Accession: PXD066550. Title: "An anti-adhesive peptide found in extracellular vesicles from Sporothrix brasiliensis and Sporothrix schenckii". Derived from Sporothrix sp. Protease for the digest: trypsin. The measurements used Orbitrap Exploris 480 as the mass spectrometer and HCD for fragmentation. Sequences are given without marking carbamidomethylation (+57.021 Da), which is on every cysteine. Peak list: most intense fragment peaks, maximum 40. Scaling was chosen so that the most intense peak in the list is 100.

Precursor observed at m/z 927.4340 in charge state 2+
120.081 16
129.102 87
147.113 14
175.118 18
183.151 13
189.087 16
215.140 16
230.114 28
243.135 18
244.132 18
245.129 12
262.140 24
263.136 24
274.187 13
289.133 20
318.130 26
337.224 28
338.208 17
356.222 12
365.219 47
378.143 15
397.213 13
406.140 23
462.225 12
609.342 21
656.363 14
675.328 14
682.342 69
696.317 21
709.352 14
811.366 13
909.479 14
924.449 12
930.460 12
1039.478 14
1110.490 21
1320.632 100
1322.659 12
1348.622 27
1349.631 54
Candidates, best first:
#1 STGCKPIADIDSFAEDK (prob. 99%)
Calculated monoisotopic mass: 1852.8513 Da
Mass error: +1.2 ppm
Backbone bonds with an ion: 10 of 16
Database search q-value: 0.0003
Neutral mass: 1852.853 Da
Fragment matches: 147.11 [y1], 262.14 [y2], 462.23 [y4], 696.32 [y6], 924.45 [y8], 1039.48 [y9], 1110.49 [y10], 1320.63 [y12], 189.09 [b2], 406.14 [b4], 129.10 [y1-H2O], 244.13 [y2-H2O], 378.14 [a4], 120.08 [imm F]